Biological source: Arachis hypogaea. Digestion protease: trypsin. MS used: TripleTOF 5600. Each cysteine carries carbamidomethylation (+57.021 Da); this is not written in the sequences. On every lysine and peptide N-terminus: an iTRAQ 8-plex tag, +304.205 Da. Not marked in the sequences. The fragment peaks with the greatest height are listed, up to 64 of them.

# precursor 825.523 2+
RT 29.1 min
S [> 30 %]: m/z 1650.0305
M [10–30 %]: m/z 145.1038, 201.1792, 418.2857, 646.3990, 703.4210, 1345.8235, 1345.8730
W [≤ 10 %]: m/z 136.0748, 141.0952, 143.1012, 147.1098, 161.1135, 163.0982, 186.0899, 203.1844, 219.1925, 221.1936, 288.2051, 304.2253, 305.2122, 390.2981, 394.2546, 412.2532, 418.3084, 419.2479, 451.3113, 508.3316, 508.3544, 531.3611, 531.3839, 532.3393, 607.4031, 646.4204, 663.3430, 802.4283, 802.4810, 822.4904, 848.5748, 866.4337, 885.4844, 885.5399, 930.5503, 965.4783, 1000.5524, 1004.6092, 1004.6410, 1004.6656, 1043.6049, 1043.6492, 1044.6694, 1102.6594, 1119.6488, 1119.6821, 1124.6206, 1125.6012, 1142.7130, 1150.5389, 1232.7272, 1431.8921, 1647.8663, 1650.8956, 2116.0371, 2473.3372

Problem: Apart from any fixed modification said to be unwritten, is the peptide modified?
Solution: No, none.

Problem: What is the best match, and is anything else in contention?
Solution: LIDGVQLVGK
ID confidence: secure, 99%
Runners-up: none in contention

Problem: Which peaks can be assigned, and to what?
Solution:
whole tag	305.2122
a1+	390.2981
b1+	418.2857
y1+	451.3113
y2+	508.3316
b2+	531.3839
y3+	607.4031
b3+	646.3990
b4+	703.4210
b5+	802.4810
b6+	930.5503
y7+	1004.6410
b7+	1043.6492
y8-NH3+	1102.6594
y8+	1119.6821
b8+	1142.7130
y9+	1232.7272
precursor+	1650.0305

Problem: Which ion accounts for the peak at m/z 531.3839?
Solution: m/z 531.3839 is due to b2+, that is, the first 2 residues (LI), charge 1+.

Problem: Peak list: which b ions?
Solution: b1, b2, b3, b4, b5, b6, b7 and b8.

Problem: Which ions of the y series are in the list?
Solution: y1, y2, y3, y7, y8 and y9.